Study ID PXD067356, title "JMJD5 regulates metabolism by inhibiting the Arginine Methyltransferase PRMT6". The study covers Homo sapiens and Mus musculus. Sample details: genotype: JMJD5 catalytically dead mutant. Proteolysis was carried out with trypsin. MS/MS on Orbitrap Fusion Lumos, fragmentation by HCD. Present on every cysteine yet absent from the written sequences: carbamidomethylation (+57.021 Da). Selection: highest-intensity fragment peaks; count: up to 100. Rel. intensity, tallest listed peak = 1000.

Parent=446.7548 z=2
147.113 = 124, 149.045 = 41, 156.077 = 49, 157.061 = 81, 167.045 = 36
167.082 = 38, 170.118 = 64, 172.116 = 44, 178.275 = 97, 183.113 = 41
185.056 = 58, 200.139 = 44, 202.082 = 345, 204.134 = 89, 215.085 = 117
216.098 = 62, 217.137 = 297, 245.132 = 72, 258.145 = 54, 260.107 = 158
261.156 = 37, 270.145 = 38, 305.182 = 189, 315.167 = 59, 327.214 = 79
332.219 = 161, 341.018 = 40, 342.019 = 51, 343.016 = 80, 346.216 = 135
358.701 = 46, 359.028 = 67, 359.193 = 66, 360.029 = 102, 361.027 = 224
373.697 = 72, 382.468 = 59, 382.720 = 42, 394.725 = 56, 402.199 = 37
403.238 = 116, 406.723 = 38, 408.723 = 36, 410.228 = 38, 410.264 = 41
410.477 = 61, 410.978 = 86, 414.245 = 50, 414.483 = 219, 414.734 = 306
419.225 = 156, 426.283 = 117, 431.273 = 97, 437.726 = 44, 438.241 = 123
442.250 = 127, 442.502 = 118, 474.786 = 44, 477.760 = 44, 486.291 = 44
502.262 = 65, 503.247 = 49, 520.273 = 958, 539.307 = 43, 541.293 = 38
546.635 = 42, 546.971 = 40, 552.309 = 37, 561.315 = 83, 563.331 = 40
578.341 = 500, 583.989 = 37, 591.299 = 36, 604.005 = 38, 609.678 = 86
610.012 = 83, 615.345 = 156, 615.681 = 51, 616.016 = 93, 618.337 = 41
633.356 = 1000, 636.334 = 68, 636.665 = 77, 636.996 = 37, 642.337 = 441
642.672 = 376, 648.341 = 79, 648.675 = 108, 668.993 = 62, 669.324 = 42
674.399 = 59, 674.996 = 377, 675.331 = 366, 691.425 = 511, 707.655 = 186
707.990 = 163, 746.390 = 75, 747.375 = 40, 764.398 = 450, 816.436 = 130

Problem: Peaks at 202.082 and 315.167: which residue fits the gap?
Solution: Taking the difference yields 113.085, in agreement with leucine or isoleucine (L/I), residue mass 113.084.

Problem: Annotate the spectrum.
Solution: 147.113 -> y1, 431.273 -> y3, 578.341 -> y4, 691.425 -> y5, 346.216 -> y5^2+, 403.238 -> y6^2+, 202.082 -> b2, 315.167 -> b3, 618.337 -> b5, 746.390 -> b6, 373.697 -> b6^2+, 258.145 -> y2-NH3, 414.245 -> y3-NH3, 561.315 -> y4-NH3, 674.399 -> y5-NH3, 394.725 -> y6-NH3^2+, 185.056 -> b2-NH3, 438.241 -> parent-NH3^2+

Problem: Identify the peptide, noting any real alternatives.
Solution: {"SNLFRQK": "99%"}

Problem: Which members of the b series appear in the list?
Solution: b2, b3, b5 and b6.

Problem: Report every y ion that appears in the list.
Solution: y1, y3, y4, y5 and y6.

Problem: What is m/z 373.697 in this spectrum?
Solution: The identity of the m/z 373.697 peak is b6^2+: the first 6 residues (SNLFRQ), charge 2+.

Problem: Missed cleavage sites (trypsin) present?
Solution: Uncut after R5; total 1.